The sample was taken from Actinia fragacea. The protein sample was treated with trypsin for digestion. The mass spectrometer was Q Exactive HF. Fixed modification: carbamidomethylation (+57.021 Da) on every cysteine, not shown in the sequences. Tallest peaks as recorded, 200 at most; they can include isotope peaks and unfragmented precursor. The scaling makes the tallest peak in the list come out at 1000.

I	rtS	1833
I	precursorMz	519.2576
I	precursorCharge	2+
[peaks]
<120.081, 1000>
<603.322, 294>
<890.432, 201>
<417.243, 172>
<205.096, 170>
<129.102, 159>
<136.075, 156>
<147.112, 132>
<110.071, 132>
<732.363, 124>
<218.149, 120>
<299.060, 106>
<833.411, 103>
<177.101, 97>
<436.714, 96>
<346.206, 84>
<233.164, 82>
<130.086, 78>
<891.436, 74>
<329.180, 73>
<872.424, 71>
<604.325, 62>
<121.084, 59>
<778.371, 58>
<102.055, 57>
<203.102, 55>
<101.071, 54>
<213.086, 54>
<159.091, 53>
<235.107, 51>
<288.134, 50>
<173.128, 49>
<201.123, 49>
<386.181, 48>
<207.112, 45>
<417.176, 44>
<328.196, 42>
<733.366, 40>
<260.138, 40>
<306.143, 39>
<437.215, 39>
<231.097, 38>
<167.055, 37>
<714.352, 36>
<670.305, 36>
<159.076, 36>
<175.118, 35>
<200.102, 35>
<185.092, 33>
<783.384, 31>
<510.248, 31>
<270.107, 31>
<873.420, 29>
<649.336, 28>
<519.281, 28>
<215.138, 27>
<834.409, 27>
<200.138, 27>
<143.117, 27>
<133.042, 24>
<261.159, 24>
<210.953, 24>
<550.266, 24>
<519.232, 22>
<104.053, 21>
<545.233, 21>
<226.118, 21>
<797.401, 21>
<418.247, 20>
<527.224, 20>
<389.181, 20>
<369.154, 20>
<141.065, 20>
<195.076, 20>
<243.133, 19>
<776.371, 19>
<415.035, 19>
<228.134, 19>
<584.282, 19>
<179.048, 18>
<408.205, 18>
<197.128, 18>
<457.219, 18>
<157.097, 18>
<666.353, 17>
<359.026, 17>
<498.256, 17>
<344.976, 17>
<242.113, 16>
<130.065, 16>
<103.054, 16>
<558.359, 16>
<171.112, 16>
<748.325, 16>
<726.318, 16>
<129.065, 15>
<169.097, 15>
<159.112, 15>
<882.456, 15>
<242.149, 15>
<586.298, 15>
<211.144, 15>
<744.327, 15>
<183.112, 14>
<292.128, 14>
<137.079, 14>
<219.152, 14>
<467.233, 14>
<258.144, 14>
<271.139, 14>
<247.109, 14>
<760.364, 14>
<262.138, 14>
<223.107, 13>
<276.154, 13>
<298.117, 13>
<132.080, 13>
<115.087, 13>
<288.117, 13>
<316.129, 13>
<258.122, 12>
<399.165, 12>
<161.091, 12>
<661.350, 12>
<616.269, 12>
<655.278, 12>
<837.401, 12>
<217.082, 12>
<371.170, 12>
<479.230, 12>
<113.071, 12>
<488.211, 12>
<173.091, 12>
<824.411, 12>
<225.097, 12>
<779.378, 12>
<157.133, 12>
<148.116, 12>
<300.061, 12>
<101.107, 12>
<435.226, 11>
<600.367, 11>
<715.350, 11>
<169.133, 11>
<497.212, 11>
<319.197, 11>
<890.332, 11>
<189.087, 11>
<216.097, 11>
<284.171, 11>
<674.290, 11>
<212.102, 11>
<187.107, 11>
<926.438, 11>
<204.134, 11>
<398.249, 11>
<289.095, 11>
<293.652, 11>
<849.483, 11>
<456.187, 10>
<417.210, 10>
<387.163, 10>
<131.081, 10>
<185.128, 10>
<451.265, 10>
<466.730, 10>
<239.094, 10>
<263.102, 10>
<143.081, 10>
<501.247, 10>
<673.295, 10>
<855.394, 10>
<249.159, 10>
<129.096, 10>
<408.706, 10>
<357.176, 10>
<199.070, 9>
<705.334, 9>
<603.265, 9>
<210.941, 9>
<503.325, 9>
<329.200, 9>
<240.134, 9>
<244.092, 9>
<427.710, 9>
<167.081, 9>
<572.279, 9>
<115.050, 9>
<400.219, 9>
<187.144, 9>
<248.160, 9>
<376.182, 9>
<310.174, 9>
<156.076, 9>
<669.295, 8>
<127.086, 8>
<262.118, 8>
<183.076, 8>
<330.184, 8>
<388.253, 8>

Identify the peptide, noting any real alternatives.
FGTEWAQAK
Match confidence: 99%

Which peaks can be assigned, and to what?
F immonium at 120.08 | y5 at 603.32 | y8 at 890.43 | y4 at 417.24 | b2 at 205.10 | y1-H2O at 129.10 | y1 at 147.11 | y6 at 732.36 | y2 at 218.15 | y7 at 833.41 | a2 at 177.10 | y8-H2O²⁺ at 436.71 | y3 at 346.21 | y1-NH3 at 130.09 | y8 M+1 at 891.44 | y3-NH3 at 329.18 | y8-H2O at 872.42 | y5 M+1 at 604.33 | F immonium M+1 at 121.08 | E immonium at 102.06 | int(TE-CO) at 203.10 | Q immonium at 101.07 | int(TE-H2O) at 213.09 | W immonium at 159.09 | b3-H2O at 288.13 | y2-NH3 at 201.12 | int(WAQ) at 386.18 | b4-H2O at 417.18 | y3-H2O at 328.20 | y6 M+1 at 733.37 | b3 at 306.14 | y8-H2O²⁺ M+1 at 437.22 | int(TE) at 231.10 | y6-H2O at 714.35 | int(GT) at 159.08 | int(AQ) at 200.10 | prec-H2O²⁺ at 510.25 | int(GTE-H2O) at 270.11 | y8-H2O M+1 at 873.42 | y7 M+1 at 834.41 | y2-H2O at 200.14 | y4 M+1 at 418.25 | int(EWA-H2O) at 369.15 | int(GT-H2O) at 141.07 | y7-H2O²⁺ at 408.21 | int(WAQA) at 457.22 | y5-NH3 at 586.30 | y2 M+1 at 219.15 | int(AQA) at 271.14 | int(EW-H2O) at 298.12 | int(GTE) at 288.12 | int(EW) at 316.13 | int(WA) at 258.12 | int(TEWA) at 488.21 | y1 M+1 at 148.12 | K immonium at 101.11 | y6-H2O M+1 at 715.35 | b6-H2O at 674.29 | y5-NH3²⁺ at 293.65 | y7²⁺ at 417.21 | int(EWA) at 387.16 | int(GT-CO) at 131.08 | y7-H2O²⁺ M+1 at 408.71 | y3-H2O M+1 at 329.20 | y4-NH3 at 400.22 | y3-NH3 M+1 at 330.18

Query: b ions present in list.
b2 and b3.

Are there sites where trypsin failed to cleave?
No site was missed.